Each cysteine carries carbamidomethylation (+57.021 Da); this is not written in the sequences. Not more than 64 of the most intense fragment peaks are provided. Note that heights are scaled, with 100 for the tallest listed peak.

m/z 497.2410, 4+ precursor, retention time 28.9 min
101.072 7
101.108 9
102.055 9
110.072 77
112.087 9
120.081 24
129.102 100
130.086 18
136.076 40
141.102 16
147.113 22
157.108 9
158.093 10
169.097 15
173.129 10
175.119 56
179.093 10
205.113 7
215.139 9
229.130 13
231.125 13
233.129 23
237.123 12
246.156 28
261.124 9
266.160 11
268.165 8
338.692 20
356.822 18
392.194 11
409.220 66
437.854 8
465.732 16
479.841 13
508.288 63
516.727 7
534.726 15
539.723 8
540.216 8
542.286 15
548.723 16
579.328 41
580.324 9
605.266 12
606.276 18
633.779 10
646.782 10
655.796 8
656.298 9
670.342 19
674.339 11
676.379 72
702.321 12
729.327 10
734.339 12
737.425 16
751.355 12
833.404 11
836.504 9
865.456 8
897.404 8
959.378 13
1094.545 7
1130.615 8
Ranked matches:
#1 KHNNCM(+15.99)ASHLTPAVYAR (99%)
Modified residues: oxidation on M6
Molecular formula: C83H132N28O25S2
Monoisotopic mass: 1984.9360 Da
Precursor error: -0.5 ppm
Backbone bonds with an ion: 10 of 16
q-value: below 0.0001
Source protein: Creatine kinase U-type, mitochondrial (CKMT1A, P12532)
Protein positions: 58-74
Protein's organism: Homo sapiens
Residues the ladder does not order: K1-H2, N3-S8
Labelled peaks:
101.072 7 n/a
101.108 9 a1
102.055 9 n/a
110.072 77 immonium H
112.087 9 immonium R-17
120.081 24 n/a
129.102 100 n/a
130.086 18 n/a
136.076 40 immonium Y
141.102 16 internal-PA-28
147.113 22 n/a
157.108 9 y1-18
158.093 10 y1-17
169.097 15 internal-PA
173.129 10 n/a
175.119 56 y1
179.093 10 n/a
205.113 7 y3^2+
215.139 9 internal-LT
229.130 13 y2-17
231.125 13 n/a
233.129 23 n/a
237.123 12 n/a
246.156 28 y2
261.124 9 n/a
266.160 11 b2
268.165 8 internal-PAV
338.692 20 y6^2+
356.822 18 n/a
392.194 11 y3-17
409.220 66 y3
437.854 8 n/a
465.732 16 n/a
479.841 13 n/a
508.288 63 y4
516.727 7 n/a
534.726 15 n/a
539.723 8 b9-18^2+
540.216 8 b9-17^2+
542.286 15 n/a
548.723 16 b9^2+
579.328 41 y5
580.324 9 n/a
605.266 12 b10^2+
606.276 18 n/a
633.779 10 n/a
646.782 10 b11-18^2+
655.796 8 b11^2+
656.298 9 b11^2+ 13C
670.342 19 n/a
674.339 11 n/a
676.379 72 y6
702.321 12 n/a
729.327 10 n/a
734.339 12 n/a
737.425 16 n/a
751.355 12 n/a
833.404 11 n/a
836.504 9 n/a
865.456 8 n/a
897.404 8 b16-18^2+
959.378 13 b8
1094.545 7 n/a
1130.615 8 n/a

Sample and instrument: Sample organism: Homo sapiens. The peptides come from proteins digested with trypsin. Run on Q Exactive Plus, fragmented with HCD.